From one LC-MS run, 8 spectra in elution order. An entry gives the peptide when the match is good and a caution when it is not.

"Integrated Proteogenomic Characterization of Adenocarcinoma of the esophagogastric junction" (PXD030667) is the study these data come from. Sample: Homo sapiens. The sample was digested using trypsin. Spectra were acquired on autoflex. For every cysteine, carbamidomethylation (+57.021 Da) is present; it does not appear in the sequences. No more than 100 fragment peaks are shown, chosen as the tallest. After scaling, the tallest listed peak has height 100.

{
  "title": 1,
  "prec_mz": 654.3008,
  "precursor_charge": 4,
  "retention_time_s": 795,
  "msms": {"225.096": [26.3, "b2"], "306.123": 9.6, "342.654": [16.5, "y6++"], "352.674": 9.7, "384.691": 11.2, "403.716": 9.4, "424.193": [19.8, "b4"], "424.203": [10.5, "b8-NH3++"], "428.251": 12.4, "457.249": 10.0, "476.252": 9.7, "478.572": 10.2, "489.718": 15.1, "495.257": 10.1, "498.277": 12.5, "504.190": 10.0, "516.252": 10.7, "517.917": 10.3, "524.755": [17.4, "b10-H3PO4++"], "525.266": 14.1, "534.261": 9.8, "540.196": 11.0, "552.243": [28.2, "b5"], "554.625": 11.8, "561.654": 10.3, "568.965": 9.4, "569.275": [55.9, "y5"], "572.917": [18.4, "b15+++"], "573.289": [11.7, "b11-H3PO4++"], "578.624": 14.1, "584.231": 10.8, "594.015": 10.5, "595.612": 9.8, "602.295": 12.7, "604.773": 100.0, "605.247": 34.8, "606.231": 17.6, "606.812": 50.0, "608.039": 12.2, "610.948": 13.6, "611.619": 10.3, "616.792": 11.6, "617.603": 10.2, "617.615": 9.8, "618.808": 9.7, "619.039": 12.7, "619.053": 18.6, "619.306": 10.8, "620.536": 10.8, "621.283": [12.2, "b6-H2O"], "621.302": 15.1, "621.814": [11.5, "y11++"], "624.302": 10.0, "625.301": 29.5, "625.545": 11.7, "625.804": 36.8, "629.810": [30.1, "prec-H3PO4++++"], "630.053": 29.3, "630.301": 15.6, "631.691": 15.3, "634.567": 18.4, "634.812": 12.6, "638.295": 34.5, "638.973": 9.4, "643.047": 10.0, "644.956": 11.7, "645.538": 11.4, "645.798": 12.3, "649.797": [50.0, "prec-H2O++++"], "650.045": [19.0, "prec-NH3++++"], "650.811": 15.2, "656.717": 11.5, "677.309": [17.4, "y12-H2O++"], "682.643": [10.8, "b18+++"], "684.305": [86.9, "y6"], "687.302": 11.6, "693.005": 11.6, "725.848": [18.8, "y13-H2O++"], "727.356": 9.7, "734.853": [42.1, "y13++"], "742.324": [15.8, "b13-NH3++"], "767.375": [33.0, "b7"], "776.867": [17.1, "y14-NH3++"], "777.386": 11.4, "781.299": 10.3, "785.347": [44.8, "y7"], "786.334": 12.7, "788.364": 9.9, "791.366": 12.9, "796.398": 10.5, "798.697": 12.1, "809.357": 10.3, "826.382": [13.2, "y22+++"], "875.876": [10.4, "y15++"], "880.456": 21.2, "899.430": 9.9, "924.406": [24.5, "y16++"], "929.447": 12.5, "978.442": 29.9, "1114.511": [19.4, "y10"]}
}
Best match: HSQAQSKPT[Phospho]TPEKTDLTN[Deamidated]GEHAR [30%]
Measured neutral mass: 2613.174 Da

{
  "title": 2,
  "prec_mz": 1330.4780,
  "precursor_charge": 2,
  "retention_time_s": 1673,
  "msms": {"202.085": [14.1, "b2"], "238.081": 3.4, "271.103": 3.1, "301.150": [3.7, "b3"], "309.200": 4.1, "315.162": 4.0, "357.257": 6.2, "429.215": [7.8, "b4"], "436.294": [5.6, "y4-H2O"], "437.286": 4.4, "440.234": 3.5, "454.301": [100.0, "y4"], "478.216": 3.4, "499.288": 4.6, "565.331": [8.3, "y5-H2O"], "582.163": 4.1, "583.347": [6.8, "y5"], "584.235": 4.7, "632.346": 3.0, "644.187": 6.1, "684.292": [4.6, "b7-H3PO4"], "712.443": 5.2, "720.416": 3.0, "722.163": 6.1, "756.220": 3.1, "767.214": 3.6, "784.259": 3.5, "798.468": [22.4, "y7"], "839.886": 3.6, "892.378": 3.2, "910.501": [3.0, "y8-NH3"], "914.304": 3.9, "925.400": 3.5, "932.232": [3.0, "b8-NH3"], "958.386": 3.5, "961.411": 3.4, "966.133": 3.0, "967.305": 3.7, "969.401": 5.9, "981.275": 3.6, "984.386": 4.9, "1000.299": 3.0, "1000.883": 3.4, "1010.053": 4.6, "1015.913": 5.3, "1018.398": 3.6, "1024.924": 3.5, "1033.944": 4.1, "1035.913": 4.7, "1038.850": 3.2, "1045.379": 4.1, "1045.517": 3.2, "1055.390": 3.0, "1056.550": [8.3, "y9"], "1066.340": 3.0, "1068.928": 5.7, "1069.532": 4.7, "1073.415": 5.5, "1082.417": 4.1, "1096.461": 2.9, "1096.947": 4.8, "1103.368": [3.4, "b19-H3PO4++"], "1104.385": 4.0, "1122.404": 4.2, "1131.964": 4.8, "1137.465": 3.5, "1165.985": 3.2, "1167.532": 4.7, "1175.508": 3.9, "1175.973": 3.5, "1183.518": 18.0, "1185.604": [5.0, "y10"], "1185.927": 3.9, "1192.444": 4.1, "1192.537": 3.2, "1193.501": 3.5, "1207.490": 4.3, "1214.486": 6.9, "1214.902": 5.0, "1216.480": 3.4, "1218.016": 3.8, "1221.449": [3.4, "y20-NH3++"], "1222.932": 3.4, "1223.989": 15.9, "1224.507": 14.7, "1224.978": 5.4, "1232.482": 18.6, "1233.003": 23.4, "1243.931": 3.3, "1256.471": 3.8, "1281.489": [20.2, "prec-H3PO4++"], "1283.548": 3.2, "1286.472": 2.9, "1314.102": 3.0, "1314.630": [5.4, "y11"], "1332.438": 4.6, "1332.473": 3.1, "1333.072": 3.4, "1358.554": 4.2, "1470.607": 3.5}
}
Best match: NSVQS[Phospho]GES[Phospho]DS[Phospho]DEEEESKEPPIK [90%]
Calculated mass: 2658.9500 Da
Matched intensity: 36%
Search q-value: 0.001
Measured neutral mass: 2658.941 Da
Residues whose order the peaks leave open: N1-S2, S5-D11, S16-K17, P19-K22

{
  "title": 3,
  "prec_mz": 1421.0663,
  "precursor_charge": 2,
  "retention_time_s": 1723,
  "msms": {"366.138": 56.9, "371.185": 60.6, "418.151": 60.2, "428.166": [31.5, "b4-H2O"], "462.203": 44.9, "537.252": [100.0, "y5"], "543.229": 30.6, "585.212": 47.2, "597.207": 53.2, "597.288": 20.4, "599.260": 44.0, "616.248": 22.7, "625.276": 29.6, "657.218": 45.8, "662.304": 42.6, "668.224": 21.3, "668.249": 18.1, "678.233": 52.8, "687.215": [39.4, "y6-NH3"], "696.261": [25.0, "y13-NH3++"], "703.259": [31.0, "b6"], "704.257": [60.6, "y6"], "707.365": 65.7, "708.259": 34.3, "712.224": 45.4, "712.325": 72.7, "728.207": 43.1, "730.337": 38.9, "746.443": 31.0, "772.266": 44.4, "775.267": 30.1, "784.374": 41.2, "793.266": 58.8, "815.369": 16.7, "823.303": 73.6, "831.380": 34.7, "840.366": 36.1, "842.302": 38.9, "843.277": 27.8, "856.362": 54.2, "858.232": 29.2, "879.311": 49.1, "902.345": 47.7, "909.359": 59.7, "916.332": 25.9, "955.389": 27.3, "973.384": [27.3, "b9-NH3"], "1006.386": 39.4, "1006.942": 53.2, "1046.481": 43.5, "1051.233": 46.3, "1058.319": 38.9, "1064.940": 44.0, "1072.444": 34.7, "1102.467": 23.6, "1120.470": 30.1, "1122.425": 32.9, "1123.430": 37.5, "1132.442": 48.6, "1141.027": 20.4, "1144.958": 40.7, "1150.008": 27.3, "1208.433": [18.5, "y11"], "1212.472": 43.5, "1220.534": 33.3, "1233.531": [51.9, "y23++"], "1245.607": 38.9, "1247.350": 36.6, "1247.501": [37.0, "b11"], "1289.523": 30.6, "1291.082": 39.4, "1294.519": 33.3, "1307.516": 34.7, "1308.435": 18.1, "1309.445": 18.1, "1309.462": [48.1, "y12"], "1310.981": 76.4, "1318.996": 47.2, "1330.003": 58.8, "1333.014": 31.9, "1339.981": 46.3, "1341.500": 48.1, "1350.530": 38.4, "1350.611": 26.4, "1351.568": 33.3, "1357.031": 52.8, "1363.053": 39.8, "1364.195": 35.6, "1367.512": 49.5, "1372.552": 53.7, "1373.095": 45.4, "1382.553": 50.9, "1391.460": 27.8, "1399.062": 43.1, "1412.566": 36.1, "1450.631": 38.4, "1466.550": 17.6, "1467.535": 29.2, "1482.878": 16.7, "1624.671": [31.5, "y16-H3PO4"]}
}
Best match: ENMAQESSIQEQGVTSNTSDS[Phospho]ESSSK with an M+1 precursor [15%] / ENMAQESSIQEQGVTSNTSDSES[Phospho]SSK with an M+1 precursor [10%] / ENMAQESSIQEQGVTSNTSDSESS[Phospho]SK with an M+1 precursor [10%] / ENMAQESSIQEQGVTSNTSDSESSS[Phospho]K with an M+1 precursor [10%]
Measured neutral mass: 2840.118 Da (M+1 peak)

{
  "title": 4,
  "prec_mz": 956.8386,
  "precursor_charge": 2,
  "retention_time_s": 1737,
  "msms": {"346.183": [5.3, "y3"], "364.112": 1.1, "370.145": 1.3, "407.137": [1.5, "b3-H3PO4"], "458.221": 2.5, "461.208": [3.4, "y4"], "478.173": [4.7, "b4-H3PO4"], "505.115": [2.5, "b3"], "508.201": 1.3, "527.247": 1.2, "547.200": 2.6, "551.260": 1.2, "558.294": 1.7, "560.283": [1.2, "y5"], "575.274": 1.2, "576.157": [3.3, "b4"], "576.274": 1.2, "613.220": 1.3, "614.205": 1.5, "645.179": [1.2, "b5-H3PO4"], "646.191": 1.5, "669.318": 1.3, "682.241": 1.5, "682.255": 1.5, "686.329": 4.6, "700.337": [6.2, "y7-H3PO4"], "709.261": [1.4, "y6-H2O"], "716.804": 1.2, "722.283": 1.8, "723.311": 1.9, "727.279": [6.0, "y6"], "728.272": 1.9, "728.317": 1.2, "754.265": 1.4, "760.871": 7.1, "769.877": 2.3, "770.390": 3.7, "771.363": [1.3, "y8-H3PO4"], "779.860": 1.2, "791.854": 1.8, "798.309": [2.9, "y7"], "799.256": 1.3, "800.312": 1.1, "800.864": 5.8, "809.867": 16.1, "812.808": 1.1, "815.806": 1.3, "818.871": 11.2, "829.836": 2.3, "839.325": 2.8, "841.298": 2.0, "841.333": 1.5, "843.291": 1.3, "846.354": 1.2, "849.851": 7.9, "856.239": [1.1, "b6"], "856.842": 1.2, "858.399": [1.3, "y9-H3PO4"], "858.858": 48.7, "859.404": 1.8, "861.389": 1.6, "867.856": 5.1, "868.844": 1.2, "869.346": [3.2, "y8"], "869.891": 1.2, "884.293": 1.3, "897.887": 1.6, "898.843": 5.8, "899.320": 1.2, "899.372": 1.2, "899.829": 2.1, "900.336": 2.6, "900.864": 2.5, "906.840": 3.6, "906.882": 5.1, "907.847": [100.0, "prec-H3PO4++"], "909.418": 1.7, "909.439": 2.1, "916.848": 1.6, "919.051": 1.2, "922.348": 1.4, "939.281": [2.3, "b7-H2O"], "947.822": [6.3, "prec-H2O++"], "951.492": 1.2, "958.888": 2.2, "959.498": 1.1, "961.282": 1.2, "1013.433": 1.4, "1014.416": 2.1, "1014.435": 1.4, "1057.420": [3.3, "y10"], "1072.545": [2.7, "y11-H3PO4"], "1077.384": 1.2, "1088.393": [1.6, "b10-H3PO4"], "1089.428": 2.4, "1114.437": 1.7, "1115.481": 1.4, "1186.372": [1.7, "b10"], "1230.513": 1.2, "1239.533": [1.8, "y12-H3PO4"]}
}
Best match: S[Phospho]RT[Phospho]AS[Phospho]LTSAAS[Phospho]VDGNR [65%]
Measured neutral mass: 1911.663 Da

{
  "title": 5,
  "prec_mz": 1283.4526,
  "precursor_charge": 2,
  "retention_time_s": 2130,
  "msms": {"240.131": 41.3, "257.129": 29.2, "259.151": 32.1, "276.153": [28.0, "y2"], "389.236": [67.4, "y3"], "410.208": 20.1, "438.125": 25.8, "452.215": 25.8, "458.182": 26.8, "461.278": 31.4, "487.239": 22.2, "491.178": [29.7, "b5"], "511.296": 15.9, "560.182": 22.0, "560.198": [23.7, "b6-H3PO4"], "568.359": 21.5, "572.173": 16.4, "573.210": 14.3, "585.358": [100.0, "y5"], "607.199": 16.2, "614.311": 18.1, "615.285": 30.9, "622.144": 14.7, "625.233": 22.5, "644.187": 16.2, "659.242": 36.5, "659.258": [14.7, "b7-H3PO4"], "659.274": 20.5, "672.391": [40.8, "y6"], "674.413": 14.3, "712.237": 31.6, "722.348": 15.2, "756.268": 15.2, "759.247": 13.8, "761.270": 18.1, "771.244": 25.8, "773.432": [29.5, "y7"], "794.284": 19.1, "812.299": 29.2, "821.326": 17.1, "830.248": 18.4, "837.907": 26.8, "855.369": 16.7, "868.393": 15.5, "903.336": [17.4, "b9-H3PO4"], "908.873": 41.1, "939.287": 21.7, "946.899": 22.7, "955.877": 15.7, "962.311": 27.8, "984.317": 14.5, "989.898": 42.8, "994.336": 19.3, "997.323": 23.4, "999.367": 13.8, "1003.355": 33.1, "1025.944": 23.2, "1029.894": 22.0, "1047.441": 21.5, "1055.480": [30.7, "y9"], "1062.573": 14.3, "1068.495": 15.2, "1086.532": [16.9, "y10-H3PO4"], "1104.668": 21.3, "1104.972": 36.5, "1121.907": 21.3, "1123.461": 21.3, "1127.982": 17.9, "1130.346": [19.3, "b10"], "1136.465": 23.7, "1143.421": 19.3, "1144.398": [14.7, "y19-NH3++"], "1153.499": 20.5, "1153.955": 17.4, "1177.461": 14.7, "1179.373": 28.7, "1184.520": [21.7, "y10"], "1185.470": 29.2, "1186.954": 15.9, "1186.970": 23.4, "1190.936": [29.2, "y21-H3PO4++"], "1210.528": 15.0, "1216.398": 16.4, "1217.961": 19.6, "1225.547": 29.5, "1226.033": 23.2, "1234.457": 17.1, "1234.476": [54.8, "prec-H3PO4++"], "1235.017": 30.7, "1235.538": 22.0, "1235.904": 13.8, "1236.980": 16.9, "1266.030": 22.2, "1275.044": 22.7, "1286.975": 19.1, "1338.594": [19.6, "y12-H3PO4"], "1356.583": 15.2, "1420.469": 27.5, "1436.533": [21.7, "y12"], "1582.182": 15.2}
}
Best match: SSSNDS[Phospho]VDEET[Phospho]AES[Phospho]DTSPVLEK [60%] / S[Phospho]SSNDSVDEET[Phospho]AES[Phospho]DTSPVLEK [20%] / SS[Phospho]SNDSVDEET[Phospho]AES[Phospho]DTSPVLEK [5%] / SSS[Phospho]NDSVDEET[Phospho]AES[Phospho]DTSPVLEK [5%]
Measured neutral mass: 2564.891 Da

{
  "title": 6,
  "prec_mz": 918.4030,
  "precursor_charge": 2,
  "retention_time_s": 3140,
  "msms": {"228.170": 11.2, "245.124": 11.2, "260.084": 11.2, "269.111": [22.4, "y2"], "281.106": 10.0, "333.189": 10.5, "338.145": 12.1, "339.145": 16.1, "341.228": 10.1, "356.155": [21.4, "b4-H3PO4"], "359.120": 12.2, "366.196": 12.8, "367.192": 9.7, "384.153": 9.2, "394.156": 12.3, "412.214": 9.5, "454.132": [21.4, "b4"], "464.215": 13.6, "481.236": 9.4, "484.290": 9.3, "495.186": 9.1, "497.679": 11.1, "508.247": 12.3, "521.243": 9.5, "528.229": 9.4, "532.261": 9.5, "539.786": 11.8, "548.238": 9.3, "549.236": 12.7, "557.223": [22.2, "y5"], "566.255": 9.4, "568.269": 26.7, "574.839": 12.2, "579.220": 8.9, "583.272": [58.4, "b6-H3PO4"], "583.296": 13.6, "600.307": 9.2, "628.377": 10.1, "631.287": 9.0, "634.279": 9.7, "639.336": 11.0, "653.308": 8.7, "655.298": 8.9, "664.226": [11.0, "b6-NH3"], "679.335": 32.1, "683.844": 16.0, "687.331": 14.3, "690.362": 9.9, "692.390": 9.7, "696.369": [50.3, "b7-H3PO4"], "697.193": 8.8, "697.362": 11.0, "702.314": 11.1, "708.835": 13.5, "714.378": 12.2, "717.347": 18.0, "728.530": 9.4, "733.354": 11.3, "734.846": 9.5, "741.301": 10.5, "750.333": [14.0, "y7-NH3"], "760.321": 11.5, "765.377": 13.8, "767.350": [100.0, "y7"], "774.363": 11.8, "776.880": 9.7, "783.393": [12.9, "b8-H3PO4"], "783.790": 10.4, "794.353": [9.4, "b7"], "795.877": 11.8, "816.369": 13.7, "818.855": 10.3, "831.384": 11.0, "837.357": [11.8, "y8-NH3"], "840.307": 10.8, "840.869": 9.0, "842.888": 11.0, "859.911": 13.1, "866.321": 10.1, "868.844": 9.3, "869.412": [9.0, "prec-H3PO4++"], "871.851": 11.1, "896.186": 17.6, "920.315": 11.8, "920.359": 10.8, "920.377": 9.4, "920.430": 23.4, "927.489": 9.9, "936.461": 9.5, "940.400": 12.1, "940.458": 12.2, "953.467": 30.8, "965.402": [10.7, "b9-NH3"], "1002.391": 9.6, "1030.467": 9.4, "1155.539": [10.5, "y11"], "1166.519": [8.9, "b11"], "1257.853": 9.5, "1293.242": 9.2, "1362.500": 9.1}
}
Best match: S[Phospho]TGQLNLSTSPINSSSY [80%] / ST[Phospho]GQLNLSTSPINSSSY [15%]
Measured neutral mass: 1834.791 Da

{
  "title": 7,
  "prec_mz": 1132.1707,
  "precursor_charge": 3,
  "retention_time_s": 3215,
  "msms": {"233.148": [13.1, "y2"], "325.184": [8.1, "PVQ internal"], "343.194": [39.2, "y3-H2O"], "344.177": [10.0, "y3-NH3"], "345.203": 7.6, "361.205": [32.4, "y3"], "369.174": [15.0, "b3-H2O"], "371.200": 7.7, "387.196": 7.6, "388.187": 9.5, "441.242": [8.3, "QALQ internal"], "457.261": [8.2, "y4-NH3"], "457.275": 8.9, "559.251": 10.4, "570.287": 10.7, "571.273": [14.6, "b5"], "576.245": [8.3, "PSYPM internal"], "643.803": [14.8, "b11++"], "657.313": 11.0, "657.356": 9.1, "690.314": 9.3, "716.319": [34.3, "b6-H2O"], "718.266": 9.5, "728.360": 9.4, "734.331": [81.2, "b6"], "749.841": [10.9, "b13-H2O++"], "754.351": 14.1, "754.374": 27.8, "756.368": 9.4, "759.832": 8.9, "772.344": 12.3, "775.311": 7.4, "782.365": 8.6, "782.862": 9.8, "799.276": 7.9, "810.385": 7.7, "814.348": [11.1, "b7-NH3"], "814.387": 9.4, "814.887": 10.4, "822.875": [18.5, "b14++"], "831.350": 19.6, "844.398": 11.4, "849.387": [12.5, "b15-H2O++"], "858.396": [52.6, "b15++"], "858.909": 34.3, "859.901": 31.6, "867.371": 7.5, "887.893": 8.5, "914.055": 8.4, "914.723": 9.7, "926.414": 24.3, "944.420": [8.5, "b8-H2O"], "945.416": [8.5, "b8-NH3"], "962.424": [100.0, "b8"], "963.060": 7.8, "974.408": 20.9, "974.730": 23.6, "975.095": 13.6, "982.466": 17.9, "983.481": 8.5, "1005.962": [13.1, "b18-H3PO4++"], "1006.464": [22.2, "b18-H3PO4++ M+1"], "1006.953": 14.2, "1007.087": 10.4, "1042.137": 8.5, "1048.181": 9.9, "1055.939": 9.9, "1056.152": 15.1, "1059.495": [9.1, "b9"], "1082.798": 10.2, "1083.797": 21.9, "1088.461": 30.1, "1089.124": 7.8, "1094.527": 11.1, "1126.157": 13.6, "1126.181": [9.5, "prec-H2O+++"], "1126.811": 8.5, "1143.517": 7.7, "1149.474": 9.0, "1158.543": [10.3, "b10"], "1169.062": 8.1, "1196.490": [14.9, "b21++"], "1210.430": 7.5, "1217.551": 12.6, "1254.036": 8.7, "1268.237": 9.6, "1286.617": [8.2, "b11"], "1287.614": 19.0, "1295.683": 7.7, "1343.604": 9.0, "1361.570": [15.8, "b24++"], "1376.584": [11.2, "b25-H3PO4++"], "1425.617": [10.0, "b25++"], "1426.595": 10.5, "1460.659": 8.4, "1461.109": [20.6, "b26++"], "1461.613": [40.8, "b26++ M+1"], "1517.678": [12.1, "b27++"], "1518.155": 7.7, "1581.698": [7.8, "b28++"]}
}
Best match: EKEPSYPMPVQETQAPES[Phospho]PGENSEQALQTL [50%] / EKEPSYPMPVQETQAPESPGENS[Phospho]EQALQTL [40%] / EKEPSYPMPVQET[Phospho]QAPESPGENSEQALQTL [5%]
Measured neutral mass: 3393.490 Da

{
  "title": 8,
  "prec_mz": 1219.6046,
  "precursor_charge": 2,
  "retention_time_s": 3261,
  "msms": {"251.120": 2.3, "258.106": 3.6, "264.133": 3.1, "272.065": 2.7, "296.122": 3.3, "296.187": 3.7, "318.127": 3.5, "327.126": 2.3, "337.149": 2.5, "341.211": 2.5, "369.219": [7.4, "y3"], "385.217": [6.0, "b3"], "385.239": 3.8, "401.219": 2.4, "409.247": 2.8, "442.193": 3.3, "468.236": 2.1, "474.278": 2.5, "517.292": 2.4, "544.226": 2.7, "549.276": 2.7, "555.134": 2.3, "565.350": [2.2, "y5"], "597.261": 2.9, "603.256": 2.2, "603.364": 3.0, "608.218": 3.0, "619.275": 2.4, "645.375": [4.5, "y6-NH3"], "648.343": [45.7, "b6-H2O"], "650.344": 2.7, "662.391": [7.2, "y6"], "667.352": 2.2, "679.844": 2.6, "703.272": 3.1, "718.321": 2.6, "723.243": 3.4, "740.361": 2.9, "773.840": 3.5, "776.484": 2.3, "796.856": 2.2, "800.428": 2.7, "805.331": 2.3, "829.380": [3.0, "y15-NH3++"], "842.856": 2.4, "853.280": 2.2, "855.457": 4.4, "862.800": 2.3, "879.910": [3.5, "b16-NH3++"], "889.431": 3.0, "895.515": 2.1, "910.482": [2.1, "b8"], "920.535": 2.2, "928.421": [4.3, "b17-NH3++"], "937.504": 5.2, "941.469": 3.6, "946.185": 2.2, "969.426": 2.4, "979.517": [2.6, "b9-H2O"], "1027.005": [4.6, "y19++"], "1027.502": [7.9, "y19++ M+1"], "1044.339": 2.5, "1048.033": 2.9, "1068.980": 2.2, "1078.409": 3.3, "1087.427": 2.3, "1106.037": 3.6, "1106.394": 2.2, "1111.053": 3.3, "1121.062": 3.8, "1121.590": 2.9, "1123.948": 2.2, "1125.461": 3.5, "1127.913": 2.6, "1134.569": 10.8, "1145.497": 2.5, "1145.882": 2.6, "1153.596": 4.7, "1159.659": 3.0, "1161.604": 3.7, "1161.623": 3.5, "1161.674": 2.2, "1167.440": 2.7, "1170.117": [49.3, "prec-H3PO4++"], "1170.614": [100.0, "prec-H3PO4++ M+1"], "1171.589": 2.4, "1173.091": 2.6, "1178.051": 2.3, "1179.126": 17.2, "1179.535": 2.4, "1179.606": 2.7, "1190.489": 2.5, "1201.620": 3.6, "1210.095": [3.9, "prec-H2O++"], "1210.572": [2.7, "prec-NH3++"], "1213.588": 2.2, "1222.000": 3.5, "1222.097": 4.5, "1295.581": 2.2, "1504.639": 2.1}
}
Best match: VERPPSPFSMAPQAS[Phospho]LPPVPPR with an M+1 precursor [15%] / VERPPS[Phospho]PFSMAPQASLPPVPPR with an M+1 precursor [15%] / VERPPSPFS[Phospho]MAPQASLPPVPPR with an M+1 precursor [5%]
Measured neutral mass: 2437.195 Da (M+1 peak)